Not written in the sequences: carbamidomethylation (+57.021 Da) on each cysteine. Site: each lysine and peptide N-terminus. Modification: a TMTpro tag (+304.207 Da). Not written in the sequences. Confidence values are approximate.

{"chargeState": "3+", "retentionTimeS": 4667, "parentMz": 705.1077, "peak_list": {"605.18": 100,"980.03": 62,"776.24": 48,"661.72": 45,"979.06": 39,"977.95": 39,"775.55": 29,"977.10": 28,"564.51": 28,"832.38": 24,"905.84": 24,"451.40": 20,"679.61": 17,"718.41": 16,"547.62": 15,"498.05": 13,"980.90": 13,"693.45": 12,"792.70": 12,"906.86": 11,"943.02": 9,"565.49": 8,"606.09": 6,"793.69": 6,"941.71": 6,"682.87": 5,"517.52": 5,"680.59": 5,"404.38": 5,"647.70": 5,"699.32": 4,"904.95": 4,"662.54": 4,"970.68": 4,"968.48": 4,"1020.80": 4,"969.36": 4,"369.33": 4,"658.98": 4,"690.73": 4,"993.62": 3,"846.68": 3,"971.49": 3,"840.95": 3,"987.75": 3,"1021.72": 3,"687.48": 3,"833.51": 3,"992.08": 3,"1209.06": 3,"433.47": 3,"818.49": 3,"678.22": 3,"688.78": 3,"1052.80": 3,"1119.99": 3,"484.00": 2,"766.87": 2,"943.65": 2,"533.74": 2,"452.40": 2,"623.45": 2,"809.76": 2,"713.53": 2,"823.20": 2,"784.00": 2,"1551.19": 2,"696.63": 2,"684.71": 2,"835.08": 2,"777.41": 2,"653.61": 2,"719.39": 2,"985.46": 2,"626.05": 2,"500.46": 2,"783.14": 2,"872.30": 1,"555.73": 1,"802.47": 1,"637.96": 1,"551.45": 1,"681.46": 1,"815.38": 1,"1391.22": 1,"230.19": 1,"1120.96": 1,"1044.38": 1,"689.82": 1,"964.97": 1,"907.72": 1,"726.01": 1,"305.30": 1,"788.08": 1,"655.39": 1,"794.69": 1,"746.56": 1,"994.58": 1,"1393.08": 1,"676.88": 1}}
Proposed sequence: KQEVDILDLK, very strong
Mods: only the fixed ones
Precursor mass error: +1.7 ppm
Explained intensity: 47%
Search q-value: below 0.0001
Organism: Homo sapiens
Precursor neutral mass: 2112.301 Da
Ion assignments: y1 451.40; y2 564.51; y3 679.61; y4 792.70; y5 905.84; y6 1020.80; y7 1119.99; b3 2+ 498.05; b5 2+ 605.18; b6 2+ 661.72; b7 2+ 718.41; b9 2+ 832.38; b4 2+ or y2-NH3 547.62; b8 2+ or y4-NH3 775.55; y1 13C 452.40; y2 13C 565.49; y3 13C 680.59; y4 13C 793.69; y5 13C 906.86; y6 13C 1021.72; y7 13C 1120.96

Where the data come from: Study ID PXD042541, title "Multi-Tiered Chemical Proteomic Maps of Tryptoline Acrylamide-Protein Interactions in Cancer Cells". Sample from Homo sapiens. The sample was digested using trypsin. Which fragmentation method? CID. Fragments were measured at unit resolution, so match them within 0.5 m/z.